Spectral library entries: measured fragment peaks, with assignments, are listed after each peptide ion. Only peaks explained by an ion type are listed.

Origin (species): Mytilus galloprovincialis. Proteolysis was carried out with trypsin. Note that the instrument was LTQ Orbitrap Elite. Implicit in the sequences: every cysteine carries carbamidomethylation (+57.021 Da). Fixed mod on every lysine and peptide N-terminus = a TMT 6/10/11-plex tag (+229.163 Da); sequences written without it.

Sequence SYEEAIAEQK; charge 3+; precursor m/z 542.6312
101.07	9	imm(Q)
230.17	12	cleaved tag
376.28	31	y1
504.33	17	y2
609.31	34	b3
633.37	9	y3
704.42	17	y4
738.35	100	b4
809.39	60	b5
922.47	16	b6
Probability correct: 99%

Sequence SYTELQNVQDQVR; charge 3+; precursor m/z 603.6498
101.07	13	imm(Q)
102.06	11	imm(E)
136.08	39	imm(Y)
175.12	13	y1
230.17	7	cleaved tag
317.20	7	b1
402.25	13	y3
480.27	10	b2
517.27	10	y4
563.30	12	b3-18
581.31	27	b3
645.33	39	y5
682.36	19	a4
710.36	100	b4
744.40	15	y6
795.44	10	a5
823.44	31	b5
841.42	9	y7-17
858.44	39	y7
986.50	14	y8
Probability correct: 99%